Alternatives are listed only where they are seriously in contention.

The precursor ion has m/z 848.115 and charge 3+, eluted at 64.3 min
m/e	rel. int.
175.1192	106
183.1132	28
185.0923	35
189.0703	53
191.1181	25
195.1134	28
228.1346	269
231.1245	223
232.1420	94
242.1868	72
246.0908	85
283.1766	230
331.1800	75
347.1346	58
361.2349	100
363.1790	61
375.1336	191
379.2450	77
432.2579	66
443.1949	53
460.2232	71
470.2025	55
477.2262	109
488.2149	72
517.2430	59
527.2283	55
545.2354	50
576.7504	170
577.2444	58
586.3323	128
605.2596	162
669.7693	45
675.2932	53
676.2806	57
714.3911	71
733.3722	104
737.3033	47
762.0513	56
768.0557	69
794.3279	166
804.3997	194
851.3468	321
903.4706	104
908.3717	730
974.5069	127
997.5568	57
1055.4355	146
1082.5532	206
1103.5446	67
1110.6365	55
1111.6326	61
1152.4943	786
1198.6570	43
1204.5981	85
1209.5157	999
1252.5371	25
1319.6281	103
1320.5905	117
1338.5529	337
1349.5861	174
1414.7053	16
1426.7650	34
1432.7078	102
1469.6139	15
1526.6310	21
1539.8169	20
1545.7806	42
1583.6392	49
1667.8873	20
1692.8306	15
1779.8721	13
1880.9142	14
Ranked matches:
1. IKHPSVTSFILDTEAVAWDREK | 99%
Mods: none
Elemental formula: C115H180N30O35
Cleavages seen: 13 of 21
Source protein: DNA ligase 1 (Lig1, P37913)
Protein positions: 606-627
Precursor neutral mass: 2541.323 Da
Residues the ladder does not order: I1-K2, P4-T7, S8-F9, W18-D19, R20-K22
Ion assignments: {"y19^2": 1082.5532, "y6": 804.3997, "y8": 974.5069, "y5": 733.3722, "y7": 903.4706, "y11": 1319.6281, "y12": 1432.7078, "b3-18": 361.2349, "y10": 1204.5981, "b3": 379.2450, "b2": 242.1868, "y9": 1103.5446, "y3": 432.2579, "b10 13C": 1111.6326, "b9": 997.5568, "b10": 1110.6365, "y13": 1545.7806, "y12-18": 1414.7053, "y15": 1779.8721}

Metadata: Species: Mus musculus. Experimental condition: material: nuclear extract; extract: GFP-trap immunoprecipitate. Proteolysis: trypsin. The instrument was Q Exactive HF-X, and the fragmentation method was HCD.